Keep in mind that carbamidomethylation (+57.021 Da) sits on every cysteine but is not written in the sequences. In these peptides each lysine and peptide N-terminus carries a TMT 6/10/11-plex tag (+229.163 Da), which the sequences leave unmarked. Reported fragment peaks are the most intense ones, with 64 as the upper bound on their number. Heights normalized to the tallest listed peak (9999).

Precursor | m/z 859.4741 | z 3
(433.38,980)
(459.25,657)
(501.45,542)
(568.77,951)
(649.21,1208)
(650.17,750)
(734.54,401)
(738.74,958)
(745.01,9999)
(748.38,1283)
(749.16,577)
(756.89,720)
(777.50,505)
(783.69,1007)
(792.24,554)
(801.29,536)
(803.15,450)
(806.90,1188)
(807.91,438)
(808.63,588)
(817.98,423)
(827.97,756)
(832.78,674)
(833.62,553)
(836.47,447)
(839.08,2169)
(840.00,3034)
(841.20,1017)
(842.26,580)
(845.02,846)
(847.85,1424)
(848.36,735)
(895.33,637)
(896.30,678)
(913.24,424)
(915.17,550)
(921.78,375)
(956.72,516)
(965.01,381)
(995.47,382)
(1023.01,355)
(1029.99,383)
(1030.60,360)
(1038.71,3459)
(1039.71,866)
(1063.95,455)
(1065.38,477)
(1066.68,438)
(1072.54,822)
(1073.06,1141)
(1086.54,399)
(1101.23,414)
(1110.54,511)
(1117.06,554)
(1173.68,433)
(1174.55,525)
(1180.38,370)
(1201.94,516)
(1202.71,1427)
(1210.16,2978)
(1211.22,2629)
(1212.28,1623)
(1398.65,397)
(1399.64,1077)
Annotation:
| m/z | ion |
|---|---|
| 433.38 | y2 |
| 501.45 | b2 |
| 649.21 | y4 |
| 745.01 | y18^3+ |
| 748.38 | y5 |
| 915.17 | b14^2+ |
| 1038.71 | y17^2+ |
| 1073.06 | b17^2+ |
| 1101.23 | b18^2+ |
| 1202.71 | y9 |
| 1398.65 | y11 |
Best candidate: DRPHEGTRPVHAVFVSEGK
Certainty: 99%
Lower-ranked matches: none
Monoisotopic mass: 2575.4025 Da | Error: -0.8 ppm | From protein: Coronin-1A (Coro1a, O89053) | Position in protein: 215-233 | Species: Mus musculus

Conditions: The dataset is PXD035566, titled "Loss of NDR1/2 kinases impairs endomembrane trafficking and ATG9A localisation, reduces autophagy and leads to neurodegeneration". Organism(s): Mus musculus. The sample: strain: C57BL/6J background; material: hippocampus; time: postnatal day 20; extract: total proteome (phospho-enrichment flow-through), high-pH reversed-phase fraction; tmt mix: 5 control and 5 Ndr1/2 double knockout hippocampi; fraction: high-pH fraction 4. Proteins were subjected to digestion with trypsin. The spectra come from Orbitrap Eclipse, and fragmentation was by CID. Expect fragment mass errors of up to 0.5 m/z.